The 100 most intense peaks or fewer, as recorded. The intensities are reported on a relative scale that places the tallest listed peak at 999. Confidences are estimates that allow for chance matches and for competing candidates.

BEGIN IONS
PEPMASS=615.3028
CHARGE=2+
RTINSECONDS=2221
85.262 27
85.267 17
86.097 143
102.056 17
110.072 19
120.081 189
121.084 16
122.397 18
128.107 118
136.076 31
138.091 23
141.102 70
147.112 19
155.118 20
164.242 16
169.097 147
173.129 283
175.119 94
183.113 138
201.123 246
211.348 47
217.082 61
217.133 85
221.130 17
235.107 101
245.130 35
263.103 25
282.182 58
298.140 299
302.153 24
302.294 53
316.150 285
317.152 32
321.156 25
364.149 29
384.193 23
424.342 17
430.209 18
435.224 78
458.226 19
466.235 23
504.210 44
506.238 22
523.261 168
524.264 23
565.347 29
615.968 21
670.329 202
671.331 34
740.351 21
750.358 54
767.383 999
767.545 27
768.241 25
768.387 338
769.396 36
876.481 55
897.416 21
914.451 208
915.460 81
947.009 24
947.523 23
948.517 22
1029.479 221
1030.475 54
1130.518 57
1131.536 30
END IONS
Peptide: VTDFPFGGAYR [firm, 99%]
Modifications: none
Molecular formula: C58H80N14O16
Calculated mass: 1228.5877 Da
Cleavages seen: 8 of 10
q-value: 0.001
Neutral mass: 1228.591 Da
Fragment annotation:
120.08 F immonium
121.08 F immonium isotope
136.08 Y immonium
173.13 a(2)
175.12 y(1)
183.11 b(2)-H2O
201.12 b(2)
217.08 internal TD
217.13 internal FP-CO
235.11 internal AY
245.13 internal FP
263.10 internal DF
298.14 b(3)-H2O
316.15 b(3)
317.15 b(3) isotope
321.16 y(2)-NH3
364.15 internal TDF
384.19 y(7)(2+)
430.21 internal PFGGA
466.24 y(4)
506.24 y(5)-NH3
523.26 y(5)
524.26 y(5) isotope
670.33 y(6)
671.33 y(6) isotope
750.36 y(7)-NH3
767.38 y(7)
768.39 y(7) isotope
769.40 y(7) 2nd isotope
897.42 y(8)-NH3
914.45 y(8)
915.46 y(8) isotope
1029.48 y(9)
1030.48 y(9) isotope
1130.52 y(10)

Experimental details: The study covers Hordeum vulgare and Rhizopus arrhizus. Experimental condition: treatment: solid-state fermentation with Rhizopus oryzae; material: brewer's spent grain. The peptides result from digestion with trypsin. Spectra from Q Exactive HF, fragmentation method HCD.